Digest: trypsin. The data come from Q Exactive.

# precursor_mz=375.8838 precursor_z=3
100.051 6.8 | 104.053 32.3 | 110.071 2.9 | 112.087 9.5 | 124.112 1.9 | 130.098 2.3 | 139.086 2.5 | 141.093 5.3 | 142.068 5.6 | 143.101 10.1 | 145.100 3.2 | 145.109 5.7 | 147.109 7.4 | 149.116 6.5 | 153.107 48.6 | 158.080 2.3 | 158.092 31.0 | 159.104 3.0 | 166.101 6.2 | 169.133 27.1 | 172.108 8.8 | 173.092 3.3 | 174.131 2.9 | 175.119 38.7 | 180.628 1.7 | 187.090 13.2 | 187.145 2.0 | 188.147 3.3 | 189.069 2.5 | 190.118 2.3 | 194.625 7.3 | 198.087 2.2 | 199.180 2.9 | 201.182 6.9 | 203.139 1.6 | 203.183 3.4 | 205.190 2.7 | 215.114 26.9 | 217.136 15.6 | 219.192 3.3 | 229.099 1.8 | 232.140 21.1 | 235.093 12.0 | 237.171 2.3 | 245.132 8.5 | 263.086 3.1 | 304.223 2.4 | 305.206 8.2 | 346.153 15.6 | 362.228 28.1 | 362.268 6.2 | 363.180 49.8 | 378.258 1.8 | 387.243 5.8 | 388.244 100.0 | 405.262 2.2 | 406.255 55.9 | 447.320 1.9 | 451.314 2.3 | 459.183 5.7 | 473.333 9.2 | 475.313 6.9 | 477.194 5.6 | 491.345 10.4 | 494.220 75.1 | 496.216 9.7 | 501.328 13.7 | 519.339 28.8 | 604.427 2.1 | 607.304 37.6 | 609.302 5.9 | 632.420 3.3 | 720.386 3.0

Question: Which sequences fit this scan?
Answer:
* [iTRAQ8plex]-TILMMGR (confidence 0.99)

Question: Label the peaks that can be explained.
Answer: immonium M at 104.053 | immonium R-NH3 at 112.087 | y1-NH3 at 158.092 | y1 at 175.119 | int(MG) at 189.069 | y2-NH3 at 215.114 | int(LM-CO) at 217.136 | y2 at 232.140 | int(MM-CO) at 235.093 | int(LM) at 245.132 | int(MM) at 263.086 | y3-NH3 at 346.153 | y3 at 363.180 | b1 at 406.255 | y4-NH3 at 477.194 | a2 at 491.345 | y4 at 494.220 | b2-H2O at 501.328 | b2 at 519.339 | a3 at 604.427 | y5 at 607.304 | y6 at 720.386

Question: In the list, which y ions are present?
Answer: y1, y2, y3, y4, y5 and y6.

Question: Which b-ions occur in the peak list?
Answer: b1 and b2.